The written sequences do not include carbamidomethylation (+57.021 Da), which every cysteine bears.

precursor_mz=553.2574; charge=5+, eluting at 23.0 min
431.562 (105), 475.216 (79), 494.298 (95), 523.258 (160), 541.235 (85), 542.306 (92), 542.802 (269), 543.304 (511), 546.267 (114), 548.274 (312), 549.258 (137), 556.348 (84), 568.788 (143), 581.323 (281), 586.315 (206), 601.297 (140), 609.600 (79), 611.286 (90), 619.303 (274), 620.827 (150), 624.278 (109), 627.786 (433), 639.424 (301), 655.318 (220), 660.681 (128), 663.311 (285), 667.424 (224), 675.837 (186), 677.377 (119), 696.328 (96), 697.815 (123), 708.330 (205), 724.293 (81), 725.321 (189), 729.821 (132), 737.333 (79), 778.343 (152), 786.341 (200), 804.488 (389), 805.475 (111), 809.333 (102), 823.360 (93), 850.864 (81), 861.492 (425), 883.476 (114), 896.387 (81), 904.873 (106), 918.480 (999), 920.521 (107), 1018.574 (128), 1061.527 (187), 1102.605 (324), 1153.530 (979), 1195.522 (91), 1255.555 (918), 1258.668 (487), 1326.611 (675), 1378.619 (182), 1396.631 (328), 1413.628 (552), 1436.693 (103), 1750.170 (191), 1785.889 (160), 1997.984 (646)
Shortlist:
* RVLGQLHGGPSSCSATGTNRSDQYGR picked at isotope +1 | 75%
Assigned peaks:
y4 523.258
b11-H2O(2+) 542.802
b11-NH3(2+) 543.304
b12-H2O(2+) 586.315
y11(2+) 627.786
a6 639.424
y12(2+) 663.311
b6 667.424
y13-H2O(2+) 697.815
y6 725.321
y14-NH3(2+) 778.343
b7 804.488
b8 861.492
b11 1102.605
y10 1153.530
b14 1436.693

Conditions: Sample from Zeuxo ezoensis. Sample conditions: run type: blank. The peptides come from proteins digested with trypsin. Acquisition instrument: timsTOF Pro.